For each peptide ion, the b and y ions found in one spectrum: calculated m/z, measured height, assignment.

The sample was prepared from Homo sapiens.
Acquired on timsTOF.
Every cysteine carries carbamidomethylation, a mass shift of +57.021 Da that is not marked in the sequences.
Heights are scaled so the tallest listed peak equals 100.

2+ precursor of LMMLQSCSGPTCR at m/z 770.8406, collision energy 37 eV
245.13 <26> [b(2)] 335.15 <24> [y(2)]
376.17 <100> [b(3)] 436.20 <17> [y(3)]
489.26 <24> [b(4)] 533.25 <97> [y(4)]
590.27 <20> [y(5)] 617.31 <70> [b(5)]
677.30 <44> [y(6)] 704.35 <14> [b(6)]
837.33 <58> [y(7)] 864.38 <21> [b(7)]
924.37 <48> [y(8)] 951.41 <24> [b(8)]
1008.43 <9> [b(9)] 1052.42 <74> [y(9)]
1165.51 <28> [y(10)] 1206.53 <23> [b(11)]
1296.55 <12> [y(11)] 1366.56 <15> [b(12)]
1427.59 <11> [y(12)]

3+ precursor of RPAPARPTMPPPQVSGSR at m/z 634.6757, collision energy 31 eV
462.75 <33> [y(9)(2+)] 505.27 <31> [y(5)]
635.35 <100> [b(12)(2+)] 827.44 <25> [y(8)]
873.46 <40> [y(17)(2+)] 924.49 <33> [y(9)]

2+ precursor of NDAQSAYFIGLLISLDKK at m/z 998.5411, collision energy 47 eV
230.08 <60> [b(2)] 275.21 <69> [y(2)]
301.11 <78> [b(3)] 429.17 <50> [b(4)]
503.32 <31> [y(4)] 516.20 <44> [b(5)]
587.24 <42> [b(6)] 590.35 <30> [y(5)]
703.43 <100> [y(6)] 750.31 <36> [b(7)]
816.52 <25> [y(7)] 897.37 <19> [b(8)]
986.62 <35> [y(9)] 1010.46 <20> [b(9)]
1099.71 <33> [y(10)] 1180.56 <35> [b(11)]
1246.78 <38> [y(11)] 1293.65 <27> [b(12)]
1409.84 <31> [y(12)] 1480.88 <27> [y(13)]
1567.91 <33> [y(14)]

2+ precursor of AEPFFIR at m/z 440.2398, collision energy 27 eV
288.20 <24> [y(2)] 435.27 <51> [y(3)]
582.34 <58> [y(4)] 679.39 <100> [y(5)]
808.44 <16> [y(6)]

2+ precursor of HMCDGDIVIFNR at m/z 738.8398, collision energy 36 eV
269.11 <36> [b(2)] 429.14 <38> [b(3)]
436.23 <100> [y(3)] 544.16 <38> [b(4)]
549.31 <23> [y(4)] 648.38 <33> [y(5)]
716.21 <27> [b(6)] 761.47 <27> [y(6)]
829.30 <13> [b(7)] 928.37 <39> [b(8)]
933.52 <27> [y(8)] 1208.57 <31> [y(10)]
1339.61 <43> [y(11)]

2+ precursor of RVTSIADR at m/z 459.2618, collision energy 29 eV
256.18 <13> [b(2)] 290.15 <50> [y(2)]
357.22 <29> [b(3)] 444.26 <54> [b(4)]
474.27 <17> [y(4)] 557.34 <100> [b(5)]
561.30 <26> [y(5)] 628.38 <53> [b(6)]
662.35 <50> [y(6)] 743.40 <81> [b(7)]
761.42 <97> [y(7)]

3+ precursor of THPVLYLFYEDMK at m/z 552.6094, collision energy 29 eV
239.11 <47> [b(2)] 278.15 <68> [y(2)]
356.19 <78> [b(6)(2+)] 393.18 <67> [y(3)]
435.24 <52> [b(4)] 473.22 <43> [y(7)(2+)]
522.22 <86> [y(4)] 548.32 <52> [b(5)]
685.29 <50> [y(5)] 711.38 <94> [b(6)]
824.47 <58> [b(7)] 832.35 <100> [y(6)]
945.44 <44> [y(7)] 1221.59 <21> [y(9)]

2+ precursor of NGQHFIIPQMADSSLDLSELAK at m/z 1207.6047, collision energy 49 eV
331.23 <36> [y(3)] 584.26 <81> [b(5)]
697.34 <87> [b(6)] 810.43 <100> [b(7)]
1604.78 <33> [y(15)]

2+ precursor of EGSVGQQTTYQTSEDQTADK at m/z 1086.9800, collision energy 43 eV
373.17 <26> [b(4)] 434.22 <100> [y(4)]
562.28 <38> [y(5)] 677.31 <78> [y(6)]
787.36 <41> [b(8)] 888.41 <22> [b(9)]
994.43 <25> [y(9)] 1051.47 <29> [b(10)]
1122.49 <80> [y(10)] 1179.53 <54> [b(11)]
1285.55 <54> [y(11)] 1386.60 <53> [y(12)]
1487.65 <51> [y(13)]

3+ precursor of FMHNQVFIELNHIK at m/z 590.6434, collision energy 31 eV
397.26 <49> [y(3)] 416.18 <44> [b(3)]
511.30 <26> [y(4)] 530.22 <67> [b(4)]
624.38 <29> [y(5)] 658.28 <34> [b(5)]
753.43 <34> [y(6)] 755.87 <100> [b(12)(2+)]
757.35 <56> [b(6)] 866.51 <23> [y(7)]
904.41 <40> [b(7)] 1112.65 <43> [y(9)]

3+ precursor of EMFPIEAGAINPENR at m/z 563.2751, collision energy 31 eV
261.09 <36> [b(2)] 289.16 <39> [y(2)]
315.15 <45> [y(5)(2+)] 408.16 <21> [b(3)]
418.20 <20> [y(3)] 515.26 <100> [y(4)]
618.30 <30> [b(5)] 629.30 <72> [y(5)]
640.83 <48> [y(12)(2+)] 714.37 <53> [y(13)(2+)]
742.38 <28> [y(6)] 747.34 <15> [b(6)]
813.42 <22> [y(7)] 870.44 <38> [y(8)]
875.40 <42> [b(8)] 941.48 <24> [y(9)]
946.43 <29> [b(9)] 1059.52 <21> [b(10)]
1070.52 <28> [y(10)] 1183.61 <12> [y(11)]